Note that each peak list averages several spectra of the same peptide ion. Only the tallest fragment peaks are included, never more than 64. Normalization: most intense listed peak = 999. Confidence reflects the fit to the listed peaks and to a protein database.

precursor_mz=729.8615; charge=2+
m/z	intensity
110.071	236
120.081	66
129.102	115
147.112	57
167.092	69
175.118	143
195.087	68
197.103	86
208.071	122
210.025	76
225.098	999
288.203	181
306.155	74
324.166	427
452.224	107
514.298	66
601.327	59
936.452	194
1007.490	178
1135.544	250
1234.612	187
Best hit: SHVQAGMFSPELR [firm]
Elemental formula: C63H99N19O19S
Order taken from the database: S1-H2, G6-F8, P10-E11
Annotated peaks: 110.07 [imm. H], 120.08 [imm. F], 175.12 [y1], 197.10 [a2], 225.10 [b2], 288.20 [y2], 306.16 [b3-H2O], 324.17 [b3], 452.22 [b4], 514.30 [y4], 601.33 [y5], 936.45 [y8], 1007.49 [y9], 1135.54 [y10], 1234.61 [y11]

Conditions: Source organism: Escherichia coli. Fragmentation method: HCD.